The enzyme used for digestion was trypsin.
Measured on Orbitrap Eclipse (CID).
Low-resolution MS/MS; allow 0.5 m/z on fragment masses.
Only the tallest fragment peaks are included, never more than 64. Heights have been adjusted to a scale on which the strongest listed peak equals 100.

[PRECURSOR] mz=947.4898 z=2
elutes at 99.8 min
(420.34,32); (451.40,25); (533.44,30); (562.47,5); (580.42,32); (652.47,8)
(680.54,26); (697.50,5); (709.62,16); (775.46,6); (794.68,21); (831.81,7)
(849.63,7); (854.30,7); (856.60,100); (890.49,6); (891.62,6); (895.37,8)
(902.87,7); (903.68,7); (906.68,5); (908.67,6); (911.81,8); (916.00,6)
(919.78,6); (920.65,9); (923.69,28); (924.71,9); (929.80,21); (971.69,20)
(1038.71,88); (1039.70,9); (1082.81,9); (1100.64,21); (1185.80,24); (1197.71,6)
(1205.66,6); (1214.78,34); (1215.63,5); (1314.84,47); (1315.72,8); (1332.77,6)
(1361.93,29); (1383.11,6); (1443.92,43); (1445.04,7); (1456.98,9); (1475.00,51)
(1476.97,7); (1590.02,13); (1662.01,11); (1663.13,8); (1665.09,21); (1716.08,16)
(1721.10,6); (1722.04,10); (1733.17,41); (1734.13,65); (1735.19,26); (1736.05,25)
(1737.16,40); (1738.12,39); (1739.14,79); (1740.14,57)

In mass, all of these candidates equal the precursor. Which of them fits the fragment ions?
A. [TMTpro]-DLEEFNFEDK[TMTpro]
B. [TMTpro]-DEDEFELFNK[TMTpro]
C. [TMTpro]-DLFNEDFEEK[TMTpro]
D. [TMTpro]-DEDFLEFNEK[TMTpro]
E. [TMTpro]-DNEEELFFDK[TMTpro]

C = [TMTpro]-DLFNEDFEEK[TMTpro]. Matching b and y ions: 6 for A, 4 for B, 18 for C, 7 for D and 5 for E.

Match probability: 0.99
Fragment assignments: y1 +K[TMTpro] at 451.40, y2 +E at 580.42, y3 +E at 709.62, y4 +F at 856.60, y5 +D at 971.69, y6 +E at 1100.64, y7 +N at 1214.78, y8 +F at 1361.93, y9 +L at 1475.00, b1 +[TMTpro]-D at 420.34, b2 +L at 533.44, b3 +F at 680.54, b4 +N at 794.68, b5 +E at 923.69, b6 +D at 1038.71, b7 +F at 1185.80, b8 +E at 1314.84, b9 +E at 1443.92, y2-H2O at 562.47, y6-H2O at 1082.81, y7-NH3 at 1197.71, y9-H2O at 1456.98, b5-NH3 at 906.68, a3 at 652.47, b5 isotope at 924.71, b6 isotope at 1039.70, y7 isotope at 1215.63, b8 isotope at 1315.72, b9 isotope at 1445.04